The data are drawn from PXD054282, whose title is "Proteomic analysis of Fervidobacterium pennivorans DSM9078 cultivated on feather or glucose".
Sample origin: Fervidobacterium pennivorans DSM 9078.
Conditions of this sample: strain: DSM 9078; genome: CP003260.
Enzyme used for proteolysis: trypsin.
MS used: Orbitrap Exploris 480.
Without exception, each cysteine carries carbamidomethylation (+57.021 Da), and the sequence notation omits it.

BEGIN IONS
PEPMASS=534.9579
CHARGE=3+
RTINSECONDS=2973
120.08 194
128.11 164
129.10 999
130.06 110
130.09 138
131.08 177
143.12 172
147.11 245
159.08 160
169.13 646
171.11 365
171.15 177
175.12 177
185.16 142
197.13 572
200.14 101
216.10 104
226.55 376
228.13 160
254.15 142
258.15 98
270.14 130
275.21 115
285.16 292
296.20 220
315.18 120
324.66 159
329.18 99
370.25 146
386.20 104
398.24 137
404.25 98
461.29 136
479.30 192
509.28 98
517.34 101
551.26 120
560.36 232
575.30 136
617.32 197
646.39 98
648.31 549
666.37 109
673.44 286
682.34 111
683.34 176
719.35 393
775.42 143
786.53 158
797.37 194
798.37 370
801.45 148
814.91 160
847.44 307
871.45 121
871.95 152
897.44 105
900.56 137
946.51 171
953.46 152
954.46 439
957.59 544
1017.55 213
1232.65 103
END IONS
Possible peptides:
#1 GTLNTVAVKAPGFGDR	0.99
Precursor error: -0.4 ppm | Share of listed intensity explained: 23% | Taxon: Fervidobacterium pennivorans
Identified fragments: y6 648.31, y7 719.35, y8 847.44, y10 1017.55, imm(F) 120.08, a2 131.08, y1 175.12, y9 946.51, b2 159.08, y6^2 324.66, int. AVKA 370.25, b3-18 254.15, y5 551.26, int. TLN 329.18, y10^2 509.28
Probably co-isolated: IGNLIVWKK (2+, m/z 535.84): y1 147.11, b2 171.11, y2 275.21, b3 285.16, b4 398.24, y3 461.29, y4 560.36, y5 673.44, y6 786.53, y7 900.56, y8 957.59